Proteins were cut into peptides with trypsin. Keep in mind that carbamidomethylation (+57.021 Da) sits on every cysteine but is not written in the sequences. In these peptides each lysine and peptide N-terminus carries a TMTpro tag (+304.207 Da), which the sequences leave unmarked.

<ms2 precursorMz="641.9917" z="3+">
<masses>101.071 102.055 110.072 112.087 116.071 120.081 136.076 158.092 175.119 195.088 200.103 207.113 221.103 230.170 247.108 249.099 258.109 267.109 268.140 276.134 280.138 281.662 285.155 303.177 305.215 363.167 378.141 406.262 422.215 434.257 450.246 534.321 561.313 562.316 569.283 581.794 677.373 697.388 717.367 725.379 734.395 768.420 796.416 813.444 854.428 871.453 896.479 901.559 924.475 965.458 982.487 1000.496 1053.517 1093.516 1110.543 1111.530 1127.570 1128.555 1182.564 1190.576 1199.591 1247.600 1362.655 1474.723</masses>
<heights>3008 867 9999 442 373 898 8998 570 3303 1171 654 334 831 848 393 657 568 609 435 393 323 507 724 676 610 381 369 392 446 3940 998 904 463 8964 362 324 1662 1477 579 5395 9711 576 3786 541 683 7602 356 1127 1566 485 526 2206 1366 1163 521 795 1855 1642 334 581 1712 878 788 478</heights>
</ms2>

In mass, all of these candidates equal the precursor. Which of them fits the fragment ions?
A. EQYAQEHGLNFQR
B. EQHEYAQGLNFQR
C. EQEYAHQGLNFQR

A.

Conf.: 0.99
Assignments: 101.071 [imm Q], 102.055 [imm E], 110.072 [imm H], 112.087 [imm R-17], 120.081 [imm F], 136.076 [imm Y], 158.092 [y1-17], 175.119 [y1], 195.088 [int(HG)], 200.103 [int(AQ)], 249.099 [int(EH-18)], 258.109 [int(QE)], 267.109 [int(EH)], 276.134 [int(FQ)], 285.155 [int(GLN)], 303.177 [y2], 305.215 [cleaved tag], 363.167 [int(QYA)], 406.262 [a1], 422.215 [int(HGLN)], 434.257 [b1], 450.246 [y3], 534.321 [a2], 562.316 [b2], 677.373 [y5], 697.388 [a3], 717.367 [y6-17], 725.379 [b3], 734.395 [y6], 768.420 [a4], 796.416 [b4], 854.428 [y7-17], 871.453 [y7], 896.479 [a5], 924.475 [b5], 982.487 [y8-18], 1000.496 [y8], 1053.517 [b6], 1110.543 [y9-18], 1111.530 [y9-17], 1128.555 [y9], 1182.564 [y10-17], 1190.576 [b7], 1199.591 [y10], 1247.600 [b8], 1362.655 [y11], 1474.723 [b10]